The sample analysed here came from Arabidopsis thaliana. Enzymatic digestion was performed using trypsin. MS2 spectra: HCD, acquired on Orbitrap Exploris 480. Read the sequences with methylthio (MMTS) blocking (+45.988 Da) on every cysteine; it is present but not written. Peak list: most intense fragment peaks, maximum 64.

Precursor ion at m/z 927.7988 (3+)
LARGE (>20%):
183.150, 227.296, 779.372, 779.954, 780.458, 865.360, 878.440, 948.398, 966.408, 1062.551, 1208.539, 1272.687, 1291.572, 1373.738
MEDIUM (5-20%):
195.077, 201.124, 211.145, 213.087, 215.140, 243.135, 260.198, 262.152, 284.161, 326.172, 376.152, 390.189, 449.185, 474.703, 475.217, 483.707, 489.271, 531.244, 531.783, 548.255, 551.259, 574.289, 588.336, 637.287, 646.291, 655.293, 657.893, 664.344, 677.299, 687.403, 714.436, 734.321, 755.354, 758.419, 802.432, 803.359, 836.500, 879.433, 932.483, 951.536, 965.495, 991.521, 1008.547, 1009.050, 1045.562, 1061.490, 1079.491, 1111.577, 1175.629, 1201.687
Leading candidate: PGFM[Oxidation]VEGMTLETVTPIPYDVVNDLK (0.55) / P[Oxidation]GFMVEGMTLETVTPIPYDVVNDLK (0.45)
Annotated peaks, assuming the first: y9 = 1062.551 | y11 = 1272.687 | b9 = 966.408 | y12 = 1373.738 | b9-H2O = 948.398 | PI-CO internal = 183.150 | b12-H2O = 1291.572 | b8 = 865.360 | b11 = 1208.539 | y9(2+) = 531.783 | b6 = 677.299 | b5 = 548.255 | M[Oxidation]VE internal = 376.152 | b4 = 449.185 | b10 = 1079.491 | PYDV internal = 475.217 | y5 = 588.336 | y4 = 489.271 | y7 = 802.432 | TV internal = 201.124 | PI internal = 211.145 | b7 = 734.321 | y6 = 687.403 | TL internal = 215.140 | b10-H2O = 1061.490 | LE internal = 243.135 | y2 = 260.198 | y8 = 965.495 | y10 = 1175.629 | PYDVV internal = 574.289